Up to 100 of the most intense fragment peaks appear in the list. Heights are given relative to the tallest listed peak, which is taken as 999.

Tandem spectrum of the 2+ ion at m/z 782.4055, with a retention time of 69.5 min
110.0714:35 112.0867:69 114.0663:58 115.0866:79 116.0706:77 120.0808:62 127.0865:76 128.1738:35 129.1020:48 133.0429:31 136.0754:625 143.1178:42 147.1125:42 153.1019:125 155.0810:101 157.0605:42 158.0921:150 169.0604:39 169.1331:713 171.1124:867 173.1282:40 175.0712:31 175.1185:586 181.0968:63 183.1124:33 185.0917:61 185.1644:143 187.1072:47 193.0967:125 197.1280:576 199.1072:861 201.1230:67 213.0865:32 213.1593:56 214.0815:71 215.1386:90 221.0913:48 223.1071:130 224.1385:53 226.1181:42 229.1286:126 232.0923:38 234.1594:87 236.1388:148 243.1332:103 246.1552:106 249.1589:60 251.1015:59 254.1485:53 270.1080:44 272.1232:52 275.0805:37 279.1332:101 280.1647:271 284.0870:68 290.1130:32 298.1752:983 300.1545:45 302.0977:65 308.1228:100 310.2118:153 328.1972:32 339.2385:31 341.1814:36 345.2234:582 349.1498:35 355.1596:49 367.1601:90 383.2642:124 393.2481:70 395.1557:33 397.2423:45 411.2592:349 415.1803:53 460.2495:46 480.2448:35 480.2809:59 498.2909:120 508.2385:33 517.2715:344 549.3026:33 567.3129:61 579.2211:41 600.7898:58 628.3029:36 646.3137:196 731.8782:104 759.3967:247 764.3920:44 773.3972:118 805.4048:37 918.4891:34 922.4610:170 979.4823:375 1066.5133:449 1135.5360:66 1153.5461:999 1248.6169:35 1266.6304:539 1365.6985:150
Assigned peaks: [(175.1185, "y1"), (246.1552, "y2"), (345.2234, "y3"), (460.2495, "y4"), (517.2715, "y5"), (646.3137, "y6"), (759.3967, "y7"), (922.4610, "y8"), (979.4823, "y9"), (1066.5133, "y10"), (1153.5461, "y11"), (1266.6304, "y12"), (1365.6985, "y13"), (731.8782, "y14++"), (199.1072, "b2"), (298.1752, "b3"), (411.2592, "b4"), (498.2909, "b5"), (805.4048, "b8"), (918.4891, "b9"), (158.0921, "y1-NH3"), (229.1286, "y2-NH3"), (328.1972, "y3-NH3"), (628.3029, "y6-H2O"), (1135.5360, "y11-H2O"), (1248.6169, "y12-H2O"), (181.0968, "b2-H2O"), (280.1647, "b3-H2O"), (393.2481, "b4-H2O"), (480.2809, "b5-H2O"), (567.3129, "b6-H2O"), (171.1124, "a2"), (383.2642, "a4"), (773.3972, "p-H2O++"), (157.0605, "int(SS-H2O)"), (169.1331, "int(PV-CO)"), (173.1282, "int(LS-CO)"), (175.0712, "int(SS)"), (183.1124, "int(LS-H2O)"), (185.1644, "int(VL-CO)"), (193.0967, "int(GY-CO)"), (197.1280, "int(PV)"), (201.1230, "int(LS)"), (213.1593, "int(VL)"), (214.0815, "int(SSG-H2O)"), (215.1386, "int(LE-CO)"), (221.0913, "int(GY)"), (232.0923, "int(SSG)"), (243.1332, "int(LE)"), (272.1232, "int(GDV)"), (284.0870, "int(EGD-H2O)"), (290.1130, "int(SGY-H2O)"), (300.1545, "int(LEG)"), (302.0977, "int(EGD)"), (308.1228, "int(SGY)"), (310.2118, "int(PVL)"), (395.1557, "int(SSGY)"), (397.2423, "int(PVLS)"), (415.1803, "int(LEGD)"), (112.0867, "Imm-R-NH3"), (136.0754, "Imm-Y")]
Match: TPVLSSGYLEGDVAR
Assignment confidence: very high, 99%
Theoretical neutral mass: 1562.7940 Da
Explained intensity: 85%
Cleavages seen: 14 of 14
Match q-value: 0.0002
Stretches of unproven order: none

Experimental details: Sample: Brugia malayi. Sample conditions: material: microfilariae; time: microfilariae; treatment: PNGase F deglycosylation in 18O water; extract: total tryptic peptides (no enrichment). The proteins had been digested by trypsin. For these measurements the instrument was Q Exactive and fragmentation was done by HCD.